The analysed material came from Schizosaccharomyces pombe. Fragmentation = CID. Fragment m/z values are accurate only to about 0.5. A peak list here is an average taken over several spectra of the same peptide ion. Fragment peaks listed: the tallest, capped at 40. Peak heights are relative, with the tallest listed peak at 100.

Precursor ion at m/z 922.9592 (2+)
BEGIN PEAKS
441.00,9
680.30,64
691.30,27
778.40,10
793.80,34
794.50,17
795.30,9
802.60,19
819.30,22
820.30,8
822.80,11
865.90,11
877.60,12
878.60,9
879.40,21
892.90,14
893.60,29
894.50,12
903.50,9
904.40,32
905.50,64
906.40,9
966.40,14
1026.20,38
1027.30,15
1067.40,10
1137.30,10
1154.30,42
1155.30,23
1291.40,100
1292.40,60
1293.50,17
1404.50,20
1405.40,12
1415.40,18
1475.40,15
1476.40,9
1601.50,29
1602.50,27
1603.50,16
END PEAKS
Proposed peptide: LQQAIHQFTSTC[Carbamidomethyl]WPK (prob. 99%)
Elemental formula: C83H125N23O23S | Calculated mass: 1843.9039 Da | From protein: Mitochondrial import inner membrane translocase subunit tim8 (tim8, Q09783) | Location: 33-47 | Order taken from the database: L1-Q3, S10-C12, P14-K15
Fragment matches: y6 778.40, y7 879.40, y8 1026.20, y9 1154.30, y10 1291.40, y11 1404.50, y12 1475.40, b4 441.00, b7 819.30, b8 966.40, b9 1067.40, b12 1415.40, b13 1601.50, b6 or y5 691.30, b10-17 or y9-17 1137.30, b7 M+1 820.30, y8 M+1 1027.30, y9 M+1 1155.30, y10 M+1 1292.40, y11 M+1 1405.40, y12 M+1 1476.40, b13 M+1 1602.50